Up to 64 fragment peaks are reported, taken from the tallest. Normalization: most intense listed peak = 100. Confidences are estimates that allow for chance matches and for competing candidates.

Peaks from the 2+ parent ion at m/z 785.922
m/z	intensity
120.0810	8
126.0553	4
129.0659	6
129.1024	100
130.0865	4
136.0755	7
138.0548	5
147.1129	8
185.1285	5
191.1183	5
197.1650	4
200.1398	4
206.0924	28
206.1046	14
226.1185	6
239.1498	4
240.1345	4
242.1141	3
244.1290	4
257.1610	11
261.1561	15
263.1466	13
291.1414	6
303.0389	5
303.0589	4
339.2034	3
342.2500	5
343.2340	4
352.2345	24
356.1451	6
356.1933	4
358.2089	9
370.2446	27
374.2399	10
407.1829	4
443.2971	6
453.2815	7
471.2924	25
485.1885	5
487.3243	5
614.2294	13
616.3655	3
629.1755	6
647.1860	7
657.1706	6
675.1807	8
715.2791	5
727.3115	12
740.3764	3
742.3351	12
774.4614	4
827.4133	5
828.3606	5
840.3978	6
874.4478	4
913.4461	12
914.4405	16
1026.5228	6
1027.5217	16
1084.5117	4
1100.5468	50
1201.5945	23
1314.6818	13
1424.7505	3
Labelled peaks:
147.1129  y1
261.1561  y2
374.2399  y3
487.3243  y4
616.3655  y5
874.4478  y7
1100.5468  y9
1201.5945  y10
1314.6818  y11
129.0659  b2
257.1610  b3
370.2446  b4
471.2924  b5
1084.5117  b10
129.1024  y1-H2O
130.0865  y1-NH3
244.1290  y2-NH3
239.1498  b3-H2O
240.1345  b3-NH3
352.2345  b4-H2O
453.2815  b5-H2O
342.2500  a4
443.2971  a5
343.2340  internal KLT
356.1451  internal PEE
485.1885  internal PEEE
614.2294  internal PEEEE
727.3115  internal PEEEEI
Putative peptide: GAKLTPEEEEILNK
Conf.: near certain, 99%
PTMs: none
Theoretical neutral mass: 1569.8250 Da
Matched intensity: 61%
Source protein: Small ribosomal subunit protein eS8 (RPS8, P62241)
Protein's organism: Homo sapiens
Order not fixed by the main ion series: G1-A2, P6-E7

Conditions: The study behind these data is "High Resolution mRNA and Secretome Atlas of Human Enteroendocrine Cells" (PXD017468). Material from Homo sapiens was analysed. Experimental condition: material: organoid conditioned medium; treatment: forskolin; dose: 10 µM; time: 24 h secretion after 5 days differentiation; extract: 10 kDa filtrate, endogenous peptides. The digesting enzyme was trypsin. Peptides were fragmented with HCD and the spectra were recorded on Q Exactive HF.